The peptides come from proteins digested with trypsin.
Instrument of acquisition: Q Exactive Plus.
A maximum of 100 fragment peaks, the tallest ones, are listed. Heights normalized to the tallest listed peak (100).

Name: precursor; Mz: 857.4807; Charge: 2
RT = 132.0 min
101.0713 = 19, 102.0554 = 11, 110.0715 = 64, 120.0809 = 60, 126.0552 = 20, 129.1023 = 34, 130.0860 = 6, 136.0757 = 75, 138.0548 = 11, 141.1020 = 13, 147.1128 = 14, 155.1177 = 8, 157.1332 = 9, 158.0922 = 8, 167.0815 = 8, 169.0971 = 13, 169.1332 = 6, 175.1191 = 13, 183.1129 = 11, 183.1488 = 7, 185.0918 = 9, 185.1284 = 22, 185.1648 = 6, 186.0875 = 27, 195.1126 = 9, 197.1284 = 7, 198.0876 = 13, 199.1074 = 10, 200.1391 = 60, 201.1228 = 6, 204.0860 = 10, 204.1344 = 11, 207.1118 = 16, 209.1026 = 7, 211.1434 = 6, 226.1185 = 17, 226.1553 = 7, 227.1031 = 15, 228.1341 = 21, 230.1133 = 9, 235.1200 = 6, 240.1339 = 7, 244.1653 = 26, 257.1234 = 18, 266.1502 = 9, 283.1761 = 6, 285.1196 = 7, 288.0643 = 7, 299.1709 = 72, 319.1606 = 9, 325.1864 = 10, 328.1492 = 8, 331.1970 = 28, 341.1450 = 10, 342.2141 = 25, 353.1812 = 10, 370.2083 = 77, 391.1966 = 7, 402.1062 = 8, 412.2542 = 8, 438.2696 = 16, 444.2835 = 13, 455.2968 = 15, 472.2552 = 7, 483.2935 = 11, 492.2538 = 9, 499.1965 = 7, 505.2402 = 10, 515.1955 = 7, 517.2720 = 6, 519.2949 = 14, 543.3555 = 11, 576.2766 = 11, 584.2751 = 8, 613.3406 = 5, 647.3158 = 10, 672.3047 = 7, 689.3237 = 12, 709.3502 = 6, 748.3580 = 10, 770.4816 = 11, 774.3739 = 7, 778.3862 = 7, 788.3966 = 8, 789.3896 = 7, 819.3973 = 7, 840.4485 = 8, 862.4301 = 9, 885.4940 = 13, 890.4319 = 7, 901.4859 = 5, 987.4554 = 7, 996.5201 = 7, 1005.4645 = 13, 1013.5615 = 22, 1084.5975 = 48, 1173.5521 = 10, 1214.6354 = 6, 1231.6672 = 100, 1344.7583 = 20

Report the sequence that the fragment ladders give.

Given a precursor m/z of 857.4807 and a charge of 2+, the neutral mass equals 1712.947 Da.

The y series goes from the C-terminus, and its starting value is water plus a proton (19.018):
y1 147.1128: +128.0950 = K
y2 244.1653: +97.0525 = P
y3 331.1970: +87.0317 = S
y4 444.2835: +113.0865 = L/I
y5 543.3555: +99.0720 = V
y7 770.4816: +227.1261 = possibly A + R, or L/I + N, or Q + V (order not shown)
y9 1013.5615: +243.0799 = possibly D + Q, or E + N (order not shown)
y10 1084.5975: +71.0360 = A
y11 1231.6672: +147.0697 = F
y12 1344.7583: +113.0911 = L/I
The last y ion falls 369.20 short of MH+, which corresponds to a gap (residues unknown)

For the b series, read from the N-terminus and start from a proton (1.007):
b2 185.1284: +184.1211 = possibly A + L/I (order not shown)
b3 299.1709: +114.0425 = N
b4 370.2083: +71.0374 = A
b5 483.2935: +113.0852 = L/I

So far the sequence reads [gap 184.1211]NALFA[gap 243.0799][gap 227.1261]VLSPK, with masses in place of the unread parts. Read L as L or I.

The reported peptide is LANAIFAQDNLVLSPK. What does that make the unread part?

184.1211 Da is LA, whose residues add up to 184.121.
243.0799 Da is QD, whose residues add up to 243.086.
227.1261 Da is NL, whose residues add up to 227.127.
Total: 1712.946 Da calculated, 1712.947 Da from the precursor.

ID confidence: 0.99
Fragment matches: 101.0713 -> imm(Q), 120.0809 -> imm(F), 129.1023 -> y1-H2O, 130.0860 -> y1-NH3, 147.1128 -> y1, 157.1332 -> a2, 185.1284 -> b2, 226.1553 -> y2-H2O, 244.1653 -> y2, 257.1234 -> ANA internal, 299.1709 -> b3, 331.1970 -> y3, 342.2141 -> a4, 353.1812 -> b4-NH3, 370.2083 -> b4, 444.2835 -> y4, 455.2968 -> a5, 483.2935 -> b5, 543.3555 -> y5, 770.4816 -> y7, 1013.5615 -> y9, 1084.5975 -> y10, 1214.6354 -> y11-NH3, 1231.6672 -> y11, 1344.7583 -> y12